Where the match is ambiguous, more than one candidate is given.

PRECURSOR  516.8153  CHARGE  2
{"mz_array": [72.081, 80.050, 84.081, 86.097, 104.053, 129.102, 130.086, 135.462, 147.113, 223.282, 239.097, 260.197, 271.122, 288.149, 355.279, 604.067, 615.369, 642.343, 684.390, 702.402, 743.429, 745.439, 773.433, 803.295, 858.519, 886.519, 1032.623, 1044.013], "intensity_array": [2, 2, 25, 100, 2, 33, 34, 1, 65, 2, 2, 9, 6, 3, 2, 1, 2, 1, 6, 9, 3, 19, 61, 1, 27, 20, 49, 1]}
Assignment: MRITISAIK
Match confidence: firm
Modified residues: none | Molecular formula: C45H85N13O12S | Precursor mass error: -0.1 ppm | Matched intensity: 96% | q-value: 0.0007 | Protein match: Fructose-1,6-bisphosphate aldolase/phosphatase (fbp, A0A060HR72) | Position in protein: 1-9 | Taxon: Nitrososphaera viennensis
Peak identities: 84.081 = Imm-K-NH3; 86.097 = Imm-L/I; 104.053 = Imm-M; 129.102 = y1-H2O; 130.086 = y1-NH3; 147.113 = y1; 260.197 = y2; 271.122 = b2-NH3; 288.149 = b2; 615.369 = b5; 684.390 = b6-H2O; 702.402 = b6; 745.439 = a7; 773.433 = b7; 858.519 = a8; 886.519 = b8; 1032.623 = precursor

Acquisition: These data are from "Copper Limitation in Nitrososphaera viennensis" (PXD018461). The sample is from Nitrososphaera viennensis EN76. Proteins were digested with trypsin. Analysis was carried out on Q Exactive Plus. Fragment m/z values are singly charged equivalents where a charge could be assigned, and as recorded otherwise.